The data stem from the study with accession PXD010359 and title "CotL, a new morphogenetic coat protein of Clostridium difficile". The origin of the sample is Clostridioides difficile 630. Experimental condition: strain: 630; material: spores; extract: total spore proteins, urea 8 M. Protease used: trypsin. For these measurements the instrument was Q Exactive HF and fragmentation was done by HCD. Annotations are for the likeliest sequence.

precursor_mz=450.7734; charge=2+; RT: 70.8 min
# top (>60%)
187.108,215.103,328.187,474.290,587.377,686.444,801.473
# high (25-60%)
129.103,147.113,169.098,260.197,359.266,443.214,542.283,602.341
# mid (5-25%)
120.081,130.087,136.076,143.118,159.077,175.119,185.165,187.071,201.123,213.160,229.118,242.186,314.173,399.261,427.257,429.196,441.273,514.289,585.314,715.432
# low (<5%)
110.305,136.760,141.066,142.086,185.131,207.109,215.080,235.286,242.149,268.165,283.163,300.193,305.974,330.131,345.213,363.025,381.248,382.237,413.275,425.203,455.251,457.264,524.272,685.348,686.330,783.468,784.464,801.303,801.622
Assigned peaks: 129.103 y(1)-H2O | 130.087 y(1)-NH3 | 147.113 y(1) | 187.108 a(2) | 201.123 internal-DI-CO | 215.103 b(2) | 229.118 internal-DI | 242.186 y(2)-H2O | 260.197 y(2) | 314.173 b(3) | 328.187 internal-VDI | 427.257 internal-VVDI | 429.196 internal-DVVD | 441.273 internal-VDIL | 587.377 y(5) | 686.444 y(6) | 783.468 y(7)-H2O | 784.464 y(7)-H2O isotope | 801.473 y(7)
Likeliest peptide: VDVVDILK [95%]
Modifications: none
Molecular formula: C41H73N9O13
Calculated mass: 899.5328 Da
Error: -0.6 ppm
Explained intensity: 59%
Species: Clostridioides difficile
Neutral mass: 899.532 Da